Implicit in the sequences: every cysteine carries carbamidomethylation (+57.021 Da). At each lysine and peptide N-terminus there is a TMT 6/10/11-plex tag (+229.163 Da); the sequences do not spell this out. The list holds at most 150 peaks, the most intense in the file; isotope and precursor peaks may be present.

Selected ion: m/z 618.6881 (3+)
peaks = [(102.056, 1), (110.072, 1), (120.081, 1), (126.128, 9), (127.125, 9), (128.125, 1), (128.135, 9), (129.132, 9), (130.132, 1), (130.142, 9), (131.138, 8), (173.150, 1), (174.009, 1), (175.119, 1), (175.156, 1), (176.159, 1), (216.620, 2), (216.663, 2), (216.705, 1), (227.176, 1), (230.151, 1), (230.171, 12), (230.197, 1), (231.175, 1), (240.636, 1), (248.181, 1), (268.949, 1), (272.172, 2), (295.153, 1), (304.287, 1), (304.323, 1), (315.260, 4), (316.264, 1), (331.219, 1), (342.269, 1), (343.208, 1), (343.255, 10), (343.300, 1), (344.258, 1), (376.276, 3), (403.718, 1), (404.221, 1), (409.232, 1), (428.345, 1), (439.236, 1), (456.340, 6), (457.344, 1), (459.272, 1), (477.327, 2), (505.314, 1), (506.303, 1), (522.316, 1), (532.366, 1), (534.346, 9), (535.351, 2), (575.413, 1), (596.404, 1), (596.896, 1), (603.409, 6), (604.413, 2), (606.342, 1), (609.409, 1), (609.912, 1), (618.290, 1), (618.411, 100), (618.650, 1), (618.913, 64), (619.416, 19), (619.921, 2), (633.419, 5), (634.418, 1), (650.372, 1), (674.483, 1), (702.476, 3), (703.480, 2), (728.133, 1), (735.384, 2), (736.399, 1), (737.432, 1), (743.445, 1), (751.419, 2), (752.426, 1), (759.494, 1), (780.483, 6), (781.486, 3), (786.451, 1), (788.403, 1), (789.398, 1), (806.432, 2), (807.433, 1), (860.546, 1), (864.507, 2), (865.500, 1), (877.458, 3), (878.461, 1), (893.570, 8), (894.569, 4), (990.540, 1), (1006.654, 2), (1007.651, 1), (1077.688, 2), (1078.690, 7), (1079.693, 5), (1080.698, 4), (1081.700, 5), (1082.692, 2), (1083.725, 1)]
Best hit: QTFEAAILTQLHPR 98%
PTMs: only the fixed ones
Matched intensity: 22%
Bond coverage: 12 of 13
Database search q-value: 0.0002
Neutral mass: 1853.042 Da
Order not fixed by the main ion series: Q1-T2
Fragment annotation: 175.12 y_1, 272.17 y_2, 409.23 y_3, 522.32 y_4, 650.37 y_5, 751.42 y_6, 864.51 y_7, 459.27 b_2, 606.34 b_3, 735.38 b_4, 806.43 b_5, 877.46 b_6, 990.54 b_7, 788.40 b_5-H2O, 102.06 immonium E, 110.07 immonium H, 120.08 immonium F, 230.17 intact tag, 126.13 reporter, 127.13 reporter, 128.13 reporter, 128.14 reporter, 129.13 reporter, 130.13 reporter, 130.14 reporter, 131.14 reporter, 231.18 intact tag isotope, 752.43 y_6 isotope, 807.43 b_5 isotope, 878.46 b_6 isotope

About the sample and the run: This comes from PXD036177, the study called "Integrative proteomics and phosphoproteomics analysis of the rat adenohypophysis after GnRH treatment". Organism: Rattus norvegicus. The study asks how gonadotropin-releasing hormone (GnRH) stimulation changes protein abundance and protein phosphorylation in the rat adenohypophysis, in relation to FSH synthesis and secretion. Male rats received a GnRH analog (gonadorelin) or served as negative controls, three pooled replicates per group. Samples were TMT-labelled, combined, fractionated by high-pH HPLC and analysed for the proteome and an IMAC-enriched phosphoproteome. Conditions of this sample: material: adenohypophysis; multiplexed conditions: negative control and GnRH (gonadorelin) treated. For digestion, trypsin was used. The measurements used Q Exactive HF as the mass spectrometer and HCD for fragmentation.